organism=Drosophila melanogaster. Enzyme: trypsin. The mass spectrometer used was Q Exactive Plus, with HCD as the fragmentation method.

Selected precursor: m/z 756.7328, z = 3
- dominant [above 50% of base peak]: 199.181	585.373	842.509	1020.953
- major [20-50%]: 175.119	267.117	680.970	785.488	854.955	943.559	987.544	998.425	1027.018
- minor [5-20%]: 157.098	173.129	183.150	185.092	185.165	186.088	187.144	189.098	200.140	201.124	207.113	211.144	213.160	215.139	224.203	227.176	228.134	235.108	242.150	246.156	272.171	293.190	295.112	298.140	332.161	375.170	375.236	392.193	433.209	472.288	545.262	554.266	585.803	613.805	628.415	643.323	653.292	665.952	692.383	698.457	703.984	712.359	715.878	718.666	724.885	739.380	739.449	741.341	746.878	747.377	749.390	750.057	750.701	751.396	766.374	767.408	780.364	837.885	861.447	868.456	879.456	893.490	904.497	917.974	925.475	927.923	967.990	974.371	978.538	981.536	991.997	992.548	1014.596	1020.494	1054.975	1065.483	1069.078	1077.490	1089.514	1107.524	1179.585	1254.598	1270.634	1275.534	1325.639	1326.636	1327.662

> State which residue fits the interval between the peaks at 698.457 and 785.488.
Subtraction gives 87.031, which matches the residue mass of serine (S) (87.032).

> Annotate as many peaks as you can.
| m/z | ion |
|---|---|
| 175.119 | y(1) +R |
| 375.236 | y(3) +TV |
| 585.373 | y(5) +PI |
| 293.190 | y(5)++ |
| 698.457 | y(6) +L |
| 785.488 | y(7) +S |
| 842.509 | y(8) +G |
| 943.559 | y(9) +T |
| 1014.596 | y(10) +A |
| 987.544 | y(18)++ |
| 1069.078 | y(19)++ +Y |
| 295.112 | b(2) +MY |
| 1020.494 | b(8) |
| 1107.524 | b(9) +S |
| 554.266 | b(9)++ |
| 1254.598 | b(10) +F |
| 1325.639 | b(11) +A |
| 978.538 | y(18)-H2O++ |
| 1089.514 | b(9)-H2O |
| 545.262 | b(9)-H2O++ |
| 267.117 | a(2) |
| 1326.636 | b(11) isotope |

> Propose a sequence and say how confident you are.
MYAQLRQESFATGSLPITVR
How sure: 99%

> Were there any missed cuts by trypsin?
Uncut after R6; total 1.